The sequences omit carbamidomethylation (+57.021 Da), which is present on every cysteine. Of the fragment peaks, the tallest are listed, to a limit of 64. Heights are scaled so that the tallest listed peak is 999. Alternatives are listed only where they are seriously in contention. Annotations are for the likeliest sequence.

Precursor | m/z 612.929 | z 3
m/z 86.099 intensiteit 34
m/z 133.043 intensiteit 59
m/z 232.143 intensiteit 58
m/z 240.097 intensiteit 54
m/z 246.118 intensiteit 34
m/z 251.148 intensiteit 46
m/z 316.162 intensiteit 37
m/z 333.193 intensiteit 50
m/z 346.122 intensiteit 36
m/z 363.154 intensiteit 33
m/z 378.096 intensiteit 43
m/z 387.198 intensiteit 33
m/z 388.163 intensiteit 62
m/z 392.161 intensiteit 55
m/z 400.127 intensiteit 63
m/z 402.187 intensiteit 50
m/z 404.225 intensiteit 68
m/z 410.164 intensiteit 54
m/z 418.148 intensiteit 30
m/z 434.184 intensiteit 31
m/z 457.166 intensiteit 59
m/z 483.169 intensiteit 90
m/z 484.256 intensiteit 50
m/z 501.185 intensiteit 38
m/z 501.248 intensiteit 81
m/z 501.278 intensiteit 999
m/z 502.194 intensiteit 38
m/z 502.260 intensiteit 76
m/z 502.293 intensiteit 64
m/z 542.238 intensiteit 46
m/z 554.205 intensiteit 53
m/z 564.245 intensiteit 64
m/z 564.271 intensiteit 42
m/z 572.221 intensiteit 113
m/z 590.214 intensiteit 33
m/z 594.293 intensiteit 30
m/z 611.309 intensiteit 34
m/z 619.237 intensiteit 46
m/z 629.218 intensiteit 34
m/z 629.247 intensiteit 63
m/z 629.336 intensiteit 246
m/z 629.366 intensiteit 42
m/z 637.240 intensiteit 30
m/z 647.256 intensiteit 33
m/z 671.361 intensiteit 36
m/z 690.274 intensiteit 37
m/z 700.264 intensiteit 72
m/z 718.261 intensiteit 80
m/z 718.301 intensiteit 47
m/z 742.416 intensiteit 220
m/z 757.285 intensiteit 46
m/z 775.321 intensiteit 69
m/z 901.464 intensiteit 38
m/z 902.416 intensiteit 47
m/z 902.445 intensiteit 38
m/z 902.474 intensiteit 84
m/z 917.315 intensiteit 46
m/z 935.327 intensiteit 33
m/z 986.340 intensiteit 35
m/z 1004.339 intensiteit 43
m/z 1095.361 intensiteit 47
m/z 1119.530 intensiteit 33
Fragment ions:
232.14 → y2
333.19 → y3
404.23 → y4
501.28 → y5
629.34 → y6
742.42 → y7
902.45 → y8
590.21 → b5
647.26 → b6
935.33 → b9
1095.36 → b10
316.16 → y3-NH3
387.20 → y4-NH3
484.26 → y5-NH3
240.10 → b2-H2O
400.13 → b3-H2O
501.19 → b4-H2O
572.22 → b5-H2O
629.25 → b6-H2O
700.26 → b7-H2O
757.29 → b8-H2O
917.32 → b9-H2O
86.10 → immonium L/I
133.04 → immonium C(cam)
Match: EQCTAGAGCCLQPATGR
Confidence: 0.99
Elemental formula: C70H117N25O27S3
Explained intensity: 58%
Bond coverage: 9 of 16
From protein: Tenascin (TNC, P24821)
Protein positions: 138-154
Organism: Homo sapiens
Neutral mass: 1835.765 Da

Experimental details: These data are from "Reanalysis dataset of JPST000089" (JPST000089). The sample was sourced from Homo sapiens. Recorded for this sample: strain: TIG-120; material: dermal fibroblast cells. Protease: trypsin. The instrument used was TripleTOF 5600.